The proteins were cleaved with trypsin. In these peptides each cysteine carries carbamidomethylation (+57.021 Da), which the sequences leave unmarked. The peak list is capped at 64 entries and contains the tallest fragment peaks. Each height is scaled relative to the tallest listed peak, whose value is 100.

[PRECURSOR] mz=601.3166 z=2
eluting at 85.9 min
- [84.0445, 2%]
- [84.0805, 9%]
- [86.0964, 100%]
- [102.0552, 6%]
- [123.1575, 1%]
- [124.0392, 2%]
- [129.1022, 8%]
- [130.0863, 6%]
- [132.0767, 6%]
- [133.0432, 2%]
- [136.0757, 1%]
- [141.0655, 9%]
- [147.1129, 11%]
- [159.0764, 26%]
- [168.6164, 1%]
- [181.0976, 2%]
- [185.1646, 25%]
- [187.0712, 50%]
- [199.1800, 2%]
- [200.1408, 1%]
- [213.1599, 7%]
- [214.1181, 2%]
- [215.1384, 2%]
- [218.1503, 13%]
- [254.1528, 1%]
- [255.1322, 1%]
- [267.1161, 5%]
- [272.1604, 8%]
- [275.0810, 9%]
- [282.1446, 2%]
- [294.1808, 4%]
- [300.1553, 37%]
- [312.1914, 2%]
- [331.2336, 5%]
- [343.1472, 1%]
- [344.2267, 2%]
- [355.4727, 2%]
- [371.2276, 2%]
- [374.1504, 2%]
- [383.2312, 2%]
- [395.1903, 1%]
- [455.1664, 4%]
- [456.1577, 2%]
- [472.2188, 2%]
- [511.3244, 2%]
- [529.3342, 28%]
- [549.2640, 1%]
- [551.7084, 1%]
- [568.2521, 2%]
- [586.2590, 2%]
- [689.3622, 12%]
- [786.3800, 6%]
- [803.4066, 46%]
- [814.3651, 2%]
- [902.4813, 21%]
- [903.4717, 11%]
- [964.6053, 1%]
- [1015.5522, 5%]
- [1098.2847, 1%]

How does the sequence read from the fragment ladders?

The precursor, m/z 601.3166 with charge state 2+, has neutral mass 1200.619 Da.

The y ions, taken from the C-terminus, build up from water plus a proton (19.018):
y1 147.1129: +128.0951 = K
y2 218.1503: +71.0374 = A
y3 331.2336: +113.0833 = L/I
y5 529.3342: +198.1006 = a gap consistent with P + T
y6 689.3622: +160.0280 = C(+57.02)
y7 803.4066: +114.0444 = N
y8 902.4813: +99.0747 = V
y9 1015.5522: +113.0709 = L/I
Interval from the last y ion to the full peptide (MH+): 186.07 = a gap consistent with W, or A + D, or E + G

b ladder (N-terminus first), start = proton (1.007):
b? 187.0712: +186.0639 = a gap consistent with W, or A + D, or E + G
b? 300.1553: +113.0841 = L/I

Putting the steps together: <gap 186.0639>LVNC<gap 198.1006>LAK. This is not a full sequence. Leu and Ile weigh the same, so both are written L.

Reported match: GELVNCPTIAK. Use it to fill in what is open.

186.0639 Da is GE, whose residues add up to 186.064.
198.1006 Da is PT, whose residues add up to 198.100.
Calculated mass 1200.617 Da; observed 1200.619 Da.

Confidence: 99%
Annotated peaks: 84.0445 E-H2O immonium | 84.0805 K-NH3 immonium | 86.0964 L/I immonium | 102.0552 E immonium | 129.1022 y1-H2O | 130.0863 y1-NH3 | 133.0432 C(cam) immonium | 147.1129 y1 | 159.0764 a2 | 185.1646 int LV-CO | 187.0712 b2 | 200.1408 y2-H2O | 213.1599 int LV | 214.1181 int VN | 215.1384 int TI | 218.1503 y2 | 272.1604 a3 | 275.0810 int NC | 282.1446 b3-H2O | 294.1808 int PTI-H2O | 300.1553 b3 | 312.1914 int PTI | 331.2336 y3 | 374.1504 int VNC | 383.2312 int PTIA | 472.2188 int CPTI | 511.3244 y5-H2O | 529.3342 y5 | 689.3622 y6 | 786.3800 y7-NH3 | 803.4066 y7 | 902.4813 y8 | 1015.5522 y9